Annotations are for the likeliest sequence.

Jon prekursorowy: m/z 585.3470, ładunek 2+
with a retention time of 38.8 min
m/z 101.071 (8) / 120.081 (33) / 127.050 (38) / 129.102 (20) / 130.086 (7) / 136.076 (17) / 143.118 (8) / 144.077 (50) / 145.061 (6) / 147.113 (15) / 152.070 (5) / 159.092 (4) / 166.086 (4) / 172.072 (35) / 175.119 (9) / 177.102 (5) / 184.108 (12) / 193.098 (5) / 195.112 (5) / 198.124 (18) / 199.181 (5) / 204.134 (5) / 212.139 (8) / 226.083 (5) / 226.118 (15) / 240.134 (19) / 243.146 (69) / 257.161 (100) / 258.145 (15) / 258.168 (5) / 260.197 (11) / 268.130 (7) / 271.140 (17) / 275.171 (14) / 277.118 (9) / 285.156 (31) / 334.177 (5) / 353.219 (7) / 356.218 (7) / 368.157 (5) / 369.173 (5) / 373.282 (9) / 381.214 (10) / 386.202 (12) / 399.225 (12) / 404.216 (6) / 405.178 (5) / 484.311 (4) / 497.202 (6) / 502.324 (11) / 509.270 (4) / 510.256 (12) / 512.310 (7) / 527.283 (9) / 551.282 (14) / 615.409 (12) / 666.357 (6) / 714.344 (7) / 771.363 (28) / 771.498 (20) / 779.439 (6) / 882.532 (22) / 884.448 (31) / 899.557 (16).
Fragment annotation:
- 101.071: imm(Q)
- 129.102: y1-H2O
- 130.086: y1-NH3
- 144.077: a1
- 147.113: y1
- 172.072: b1
- 243.146: a2
- 260.197: y2
- 271.140: b2
- 285.156: int(VQG)
- 356.218: int(IEI)
- 373.282: y3
- 399.225: int(GVIE)
- 484.311: y4-H2O
- 502.324: y4
- 615.409: y5
- 771.498: y7
- 882.532: y8-NH3
- 899.557: y8
What it could be:
* [Carbamidomethyl]-NVQGVIEILK | probable
Precursor mass error: -1.8 ppm
Bond coverage: 8 of 9
Source protein: Leucine-rich PPR motif-containing protein, mitochondrial (LRPPRC, F6YN63)
Position in protein: 455-464
Neutral mass: 1168.679 Da

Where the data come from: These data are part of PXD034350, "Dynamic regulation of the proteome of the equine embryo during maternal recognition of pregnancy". The sample material stems from Equus caballus. Sample details: material: embryo (conceptus). Protease used: trypsin. Fragmentation: HCD; instrument: Q Exactive HF.